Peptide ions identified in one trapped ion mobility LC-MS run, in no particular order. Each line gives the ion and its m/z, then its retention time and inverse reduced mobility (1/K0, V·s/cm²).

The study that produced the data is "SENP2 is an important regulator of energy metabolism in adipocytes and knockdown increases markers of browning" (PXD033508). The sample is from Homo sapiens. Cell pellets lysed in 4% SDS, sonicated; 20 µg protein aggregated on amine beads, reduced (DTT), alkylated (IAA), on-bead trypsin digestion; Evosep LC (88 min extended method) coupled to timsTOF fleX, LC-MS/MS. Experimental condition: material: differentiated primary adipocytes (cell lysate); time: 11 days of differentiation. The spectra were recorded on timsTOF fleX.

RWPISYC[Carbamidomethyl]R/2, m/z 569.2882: 21.3 min, 1/K0 0.864
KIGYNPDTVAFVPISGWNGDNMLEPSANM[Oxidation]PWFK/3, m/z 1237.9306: 76.2 min, 1/K0 1.089
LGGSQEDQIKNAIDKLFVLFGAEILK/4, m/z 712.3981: 80.7 min, 1/K0 0.917
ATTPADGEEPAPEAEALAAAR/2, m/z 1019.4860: 30.6 min, 1/K0 1.117
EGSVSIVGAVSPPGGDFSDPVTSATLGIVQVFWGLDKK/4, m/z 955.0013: 80.5 min, 1/K0 1.077
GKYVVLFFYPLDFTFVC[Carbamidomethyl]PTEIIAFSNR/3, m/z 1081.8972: 80.4 min, 1/K0 1.068
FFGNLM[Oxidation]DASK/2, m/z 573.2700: 26.0 min, 1/K0 0.852
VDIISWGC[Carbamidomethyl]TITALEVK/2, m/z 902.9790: 76.0 min, 1/K0 1.100
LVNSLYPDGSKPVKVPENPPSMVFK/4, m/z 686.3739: 38.8 min, 1/K0 0.955
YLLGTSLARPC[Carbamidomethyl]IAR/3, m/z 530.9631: 33.4 min, 1/K0 0.851
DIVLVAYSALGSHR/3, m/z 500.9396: 51.1 min, 1/K0 0.816
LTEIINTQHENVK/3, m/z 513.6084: 11.3 min, 1/K0 0.808
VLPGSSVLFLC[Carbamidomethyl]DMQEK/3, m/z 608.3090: 59.4 min, 1/K0 0.892
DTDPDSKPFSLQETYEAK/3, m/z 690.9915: 27.6 min, 1/K0 0.858
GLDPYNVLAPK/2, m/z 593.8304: 38.7 min, 1/K0 0.896